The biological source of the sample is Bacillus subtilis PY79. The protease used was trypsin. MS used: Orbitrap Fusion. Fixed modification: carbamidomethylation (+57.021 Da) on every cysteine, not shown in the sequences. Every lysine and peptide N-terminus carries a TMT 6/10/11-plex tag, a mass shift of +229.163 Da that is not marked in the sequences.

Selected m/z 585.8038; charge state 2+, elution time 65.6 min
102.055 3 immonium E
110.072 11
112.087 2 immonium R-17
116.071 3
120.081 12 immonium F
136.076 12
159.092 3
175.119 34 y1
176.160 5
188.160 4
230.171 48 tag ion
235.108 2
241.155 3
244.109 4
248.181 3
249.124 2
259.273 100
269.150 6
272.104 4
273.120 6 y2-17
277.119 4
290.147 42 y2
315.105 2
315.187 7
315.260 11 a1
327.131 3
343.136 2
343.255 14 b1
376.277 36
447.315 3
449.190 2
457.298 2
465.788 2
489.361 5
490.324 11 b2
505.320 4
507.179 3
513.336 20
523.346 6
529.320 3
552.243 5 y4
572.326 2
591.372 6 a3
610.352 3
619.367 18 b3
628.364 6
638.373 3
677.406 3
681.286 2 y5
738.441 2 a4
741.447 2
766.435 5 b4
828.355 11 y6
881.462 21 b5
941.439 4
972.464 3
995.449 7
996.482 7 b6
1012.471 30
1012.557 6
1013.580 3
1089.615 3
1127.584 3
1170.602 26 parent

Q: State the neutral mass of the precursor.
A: The calculation (m/z − 1.00728) × 2 returns 1169.593 Da.

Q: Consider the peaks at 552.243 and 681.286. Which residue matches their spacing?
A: Subtraction gives 129.043, which matches the residue mass of glutamate (E) (129.043).

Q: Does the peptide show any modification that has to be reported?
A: No reportable modification.

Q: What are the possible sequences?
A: IFEFDDR
Assignment confidence: confident, 99%

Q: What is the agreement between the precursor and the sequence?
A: The calculated m/z is 585.8033, so the error is +0.9 ppm.

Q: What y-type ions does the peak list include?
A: y1, y2, y4, y5 and y6.

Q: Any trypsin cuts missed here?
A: Count: 0.